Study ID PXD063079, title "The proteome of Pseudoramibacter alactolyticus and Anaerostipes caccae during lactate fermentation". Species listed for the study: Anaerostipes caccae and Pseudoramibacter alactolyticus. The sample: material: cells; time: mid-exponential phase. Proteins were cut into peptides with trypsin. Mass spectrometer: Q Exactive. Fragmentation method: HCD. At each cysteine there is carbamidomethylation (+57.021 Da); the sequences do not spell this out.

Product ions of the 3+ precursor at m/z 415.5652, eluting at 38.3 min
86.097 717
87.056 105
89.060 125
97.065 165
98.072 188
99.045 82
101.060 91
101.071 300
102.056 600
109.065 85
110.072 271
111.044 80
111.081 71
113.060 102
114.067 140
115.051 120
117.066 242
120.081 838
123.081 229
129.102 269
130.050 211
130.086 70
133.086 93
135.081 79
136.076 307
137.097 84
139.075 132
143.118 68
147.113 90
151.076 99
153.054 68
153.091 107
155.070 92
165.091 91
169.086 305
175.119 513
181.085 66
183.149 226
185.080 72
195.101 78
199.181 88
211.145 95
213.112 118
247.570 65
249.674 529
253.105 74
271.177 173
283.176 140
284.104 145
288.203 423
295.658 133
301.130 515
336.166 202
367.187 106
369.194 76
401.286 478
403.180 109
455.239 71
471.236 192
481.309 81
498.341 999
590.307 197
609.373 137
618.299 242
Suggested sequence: YHLGFEPIIR - 99%
Modifications: none; Calculated mass: 1243.6713 Da; Precursor error: +1.9 ppm; Share of listed intensity explained: 58%; Bond coverage: 7 of 9; Protein match: Thermophilic metalloprotease (M29) (ANACAC_02771, B0MGQ2); Organism: Anaerostipes caccae; Measured neutral mass: 1243.674 Da
Assignments:
86.097 717 imm L/I
87.056 105 unassigned
89.060 125 unassigned
97.065 165 unassigned
98.072 188 unassigned
99.045 82 unassigned
101.060 91 unassigned
101.071 300 unassigned
102.056 600 imm E
109.065 85 unassigned
110.072 271 imm H
111.044 80 unassigned
111.081 71 unassigned
113.060 102 unassigned
114.067 140 unassigned
115.051 120 unassigned
117.066 242 unassigned
120.081 838 imm F
123.081 229 unassigned
129.102 269 unassigned
130.050 211 unassigned
130.086 70 unassigned
133.086 93 unassigned
135.081 79 unassigned
136.076 307 imm Y
137.097 84 unassigned
139.075 132 unassigned
143.118 68 unassigned
147.113 90 unassigned
151.076 99 unassigned
153.054 68 unassigned
153.091 107 unassigned
155.070 92 unassigned
165.091 91 unassigned
169.086 305 unassigned
175.119 513 y1
181.085 66 unassigned
183.149 226 internal-PI-CO
185.080 72 unassigned
195.101 78 unassigned
199.181 88 unassigned
211.145 95 internal-PI
213.112 118 unassigned
247.570 65 unassigned
249.674 529 y4(2+)
253.105 74 unassigned
271.177 173 y2-NH3
283.176 140 unassigned
284.104 145 unassigned
288.203 423 y2
295.658 133 unassigned
301.130 515 b2
336.166 202 unassigned
367.187 106 unassigned
369.194 76 unassigned
401.286 478 y3
403.180 109 unassigned
455.239 71 internal-HLGF
471.236 192 b4
481.309 81 y4-NH3
498.341 999 y4
590.307 197 a5
609.373 137 y5-H2O
618.299 242 b5